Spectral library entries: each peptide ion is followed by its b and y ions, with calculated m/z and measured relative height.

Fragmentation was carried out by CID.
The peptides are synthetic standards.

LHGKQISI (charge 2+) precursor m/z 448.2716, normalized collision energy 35
#1 [132.102,2] (y1+)
#2 [219.134,15] (y2+)
#3 [251.150,72] (b2+)
#4 [308.172,4] (b3+)
#5 [332.218,2] (y3+)
#6 [339.208,7] (b6++)
#7 [382.724,28] (b7++)
#8 [391.730,99] (y7++)
#9 [436.267,4] (b4+)
#10 [564.325,4] (b5+)
#11 [588.372,3] (y5+)
#12 [645.393,100] (y6+)
#13 [677.409,22] (b6+)
#14 [764.441,4] (b7+)
#15 [782.452,3] (y7+)

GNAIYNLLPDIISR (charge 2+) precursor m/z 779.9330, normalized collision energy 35
#1 [243.109,3] (b3+)
#2 [262.151,2] (y2+)
#3 [356.193,4] (b4+)
#4 [375.235,4] (y3+)
#5 [488.319,2] (y4+)
#6 [519.256,3] (b5+)
#7 [603.346,2] (y5+)
#8 [633.299,2] (b6+)
#9 [658.882,1] (y11++)
#10 [700.399,100] (y6+)
#11 [746.383,9] (b7+)
#12 [813.483,47] (y7+)
#13 [859.467,21] (b8+)
#14 [926.567,10] (y8+)
#15 [1040.610,15] (y9+)
#16 [1184.631,4] (b11+)
#17 [1203.673,22] (y10+)
#18 [1297.715,3] (b12+)
#19 [1316.757,1] (y11+)

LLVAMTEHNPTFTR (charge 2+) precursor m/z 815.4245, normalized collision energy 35
#1 [276.167,3] (y2+)
#2 [326.244,7] (b3+)
#3 [397.281,6] (b4+)
#4 [423.235,6] (y3+)
#5 [436.722,5] (y7++)
#6 [501.244,1] (y8++)
#7 [524.283,5] (y4+)
#8 [528.321,5] (b5+)
#9 [551.767,7] (y9++)
#10 [604.311,3] (b11++)
#11 [617.288,19] (y10++)
#12 [621.336,100] (y5+)
#13 [629.369,3] (b6+)
#14 [652.806,51] (y11++)
#15 [702.340,69] (y12++)
#16 [735.378,82] (y6+)
#17 [758.412,12] (b7+)
#18 [758.882,15] (y13++)
#19 [872.437,96] (y7+)
#20 [895.471,34] (b8+)
#21 [1001.480,56] (y8+)
#22 [1009.514,63] (b9+)
#23 [1102.528,91] (y9+)
#24 [1106.566,3] (b10+)
#25 [1207.614,5] (b11+)
#26 [1233.568,44] (y10+)
#27 [1304.605,35] (y11+)
#28 [1354.682,8] (b12+)
#29 [1403.674,12] (y12+)
#30 [1455.730,5] (b13+)

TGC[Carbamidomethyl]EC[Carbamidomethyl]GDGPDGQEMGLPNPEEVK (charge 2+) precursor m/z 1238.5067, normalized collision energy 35
#1 [601.319,24] (y5+)
#2 [608.180,2] (b5+)
#3 [715.362,3] (y6+)
#4 [780.229,16] (b7+)
#5 [812.415,100] (y7+)
#6 [837.250,2] (b8+)
#7 [925.499,12] (y8+)
#8 [982.520,39] (y9+)
#9 [1014.935,7] (y19++)
#10 [1049.330,20] (b10+)
#11 [1079.457,4] (y20++)
#12 [1106.351,2] (b11+)
#13 [1113.561,22] (y10+)
#14 [1159.472,4] (y21++)
#15 [1187.983,1] (y22++)
#16 [1242.604,2] (y11+)
#17 [1363.453,10] (b13+)
#18 [1370.662,2] (y12+)
#19 [1427.683,28] (y13+)
#20 [1494.493,15] (b14+)
#21 [1542.710,2] (y14+)
#22 [1551.515,6] (b15+)
#23 [1639.763,7] (y15+)
#24 [1664.599,51] (b16+)
#25 [1696.785,32] (y16+)
#26 [1761.651,1] (b17+)
#27 [1811.812,3] (y17+)
#28 [1868.833,6] (y18+)
#29 [1875.694,17] (b18+)

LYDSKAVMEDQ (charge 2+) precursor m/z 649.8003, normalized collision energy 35
#1 [262.103,11] (y2+)
#2 [277.155,5] (b2+)
#3 [391.146,7] (y3+)
#4 [392.182,5] (b3+)
#5 [479.214,4] (b4+)
#6 [511.727,6] (y9++)
#7 [522.186,41] (y4+)
#8 [576.766,12] (b10++)
#9 [593.258,5] (y10++)
#10 [607.309,100] (b5+)
#11 [621.255,12] (y5+)
#12 [678.346,10] (b6+)
#13 [692.292,9] (y6+)
#14 [777.414,50] (b7+)
#15 [820.387,4] (y7+)
#16 [907.419,9] (y8+)
#17 [908.455,28] (b8+)
#18 [1022.446,25] (y9+)
#19 [1037.497,22] (b9+)
#20 [1152.524,11] (b10+)

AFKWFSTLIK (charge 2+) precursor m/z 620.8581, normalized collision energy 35
#1 [260.197,2] (y2+)
#2 [347.208,6] (b3+)
#3 [373.281,2] (y3+)
#4 [474.329,4] (y4+)
#5 [491.263,1] (b8++)
#6 [511.805,66] (y8++)
#7 [533.287,22] (b4+)
#8 [547.805,1] (b9++)
#9 [561.361,11] (y5+)
#10 [585.340,9] (y9++)
#11 [680.355,7] (b5+)
#12 [708.429,47] (y6+)
#13 [767.388,2] (b6+)
#14 [868.435,1] (b7+)
#15 [894.508,100] (y7+)
#16 [981.519,6] (b8+)
#17 [1022.603,12] (y8+)
#18 [1094.603,10] (b9+)

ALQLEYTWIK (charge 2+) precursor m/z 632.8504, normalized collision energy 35
#1 [185.128,4] (b2+)
#2 [260.197,8] (y2+)
#3 [313.187,26] (b3+)
#4 [420.219,2] (y6++)
#5 [426.271,16] (b4+)
#6 [446.276,38] (y3+)
#7 [540.790,100] (y8++)
#8 [547.324,48] (y4+)
#9 [555.314,34] (b5+)
#10 [597.332,17] (y9++)
#11 [710.387,58] (y5+)
#12 [718.377,20] (b6+)
#13 [819.425,25] (b7+)
#14 [839.430,62] (y6+)
#15 [952.514,75] (y7+)
#16 [1005.504,9] (b8+)
#17 [1080.572,21] (y8+)
#18 [1118.588,25] (b9+)

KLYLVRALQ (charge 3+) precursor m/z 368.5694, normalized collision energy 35
#1 [147.076,9] (y1+)
#2 [260.160,2] (y2+)
#3 [293.687,1] (y5++)
#4 [309.205,3] (b5++)
#5 [331.198,2] (y3+)
#6 [350.229,1] (y6++)
#7 [387.255,5] (b6++)
#8 [405.250,4] (b3+)
#9 [422.774,9] (b7++)
#10 [479.316,100] (b8++)
#11 [487.299,13] (y4+)
#12 [488.303,9] (y8++)
#13 [518.334,10] (b4+)
#14 [586.367,2] (y5+)

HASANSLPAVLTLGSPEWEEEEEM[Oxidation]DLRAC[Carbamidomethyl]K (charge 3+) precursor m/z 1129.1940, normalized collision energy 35
#1 [367.172,1] (b4+)
#2 [378.181,3] (y3+)
#3 [425.214,3] (b9++)
#4 [455.218,2] (y7++)
#5 [474.749,1] (b10++)
#6 [481.215,3] (b5+)
#7 [519.739,4] (y8++)
#8 [531.291,2] (b11++)
#9 [534.282,2] (y4+)
#10 [568.247,3] (b6+)
#11 [581.814,2] (b12++)
#12 [584.260,1] (y9++)
#13 [638.356,2] (b13++)
#14 [647.366,14] (y5+)
#15 [648.782,6] (y10++)
#16 [681.331,16] (b7+)
#17 [710.383,2] (b15++)
#18 [758.910,2] (b16++)
#19 [762.393,4] (y6+)
#20 [778.384,2] (b8+)
#21 [823.431,2] (b17++)
#22 [849.421,6] (b9+)
#23 [870.864,4] (y13++)
#24 [909.428,6] (y7+)
#25 [916.471,2] (b18++)
#26 [935.385,1] (y14++)
#27 [948.490,16] (b10+)
#28 [980.992,4] (b19++)
#29 [983.911,9] (y15++)
#30 [1027.427,13] (y16++)
#31 [1038.471,9] (y8+)
#32 [1045.513,7] (b20++)
#33 [1055.938,22] (y17++)
#34 [1061.574,11] (b11+)
#35 [1110.034,3] (b21++)
#36 [1112.480,19] (y18++)
#37 [1162.621,9] (b12+)
#38 [1167.513,5] (y9+)
#39 [1174.556,2] (b22++)
#40 [1219.546,13] (y20++)
#41 [1239.077,4] (b23++)
#42 [1269.080,8] (y21++)
#43 [1275.706,10] (b13+)
#44 [1296.556,6] (y10+)
#45 [1304.599,3] (y22++)
#46 [1312.595,4] (b24++)
#47 [1332.727,6] (b14+)
#48 [1353.125,100] (y23++)
#49 [1370.108,3] (b25++)
#50 [1409.667,17] (y24++)
#51 [1419.759,10] (b15+)
#52 [1425.599,6] (y11+)
#53 [1426.650,7] (b26++)
#54 [1453.183,14] (y25++)
#55 [1504.701,5] (b27++)
#56 [1510.205,15] (y26++)
#57 [1516.812,1] (b16+)
#58 [1540.219,4] (b28++)
#59 [1545.723,16] (y27++)
#60 [1554.641,3] (y12+)
#61 [1589.239,64] (y28++)
#62 [1620.235,3] (b29++)
#63 [1624.758,7] (y29++)
#64 [1645.854,2] (b17+)
#65 [1740.720,2] (y13+)
#66 [1966.816,10] (y15+)

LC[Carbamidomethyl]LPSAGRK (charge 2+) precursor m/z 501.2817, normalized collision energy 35
#1 [274.122,33] (b2+)
#2 [303.214,5] (y2+)
#3 [308.182,2] (y6++)
#4 [360.235,2] (y3+)
#5 [364.724,10] (y7++)
#6 [387.206,17] (b3+)
#7 [428.229,2] (b8++)
#8 [431.272,2] (y4+)
#9 [444.740,12] (y8++)
#10 [484.259,4] (b4+)
#11 [518.305,4] (y5+)
#12 [615.357,100] (y6+)
#13 [642.328,2] (b6+)
#14 [728.441,38] (y7+)
#15 [855.451,3] (b8+)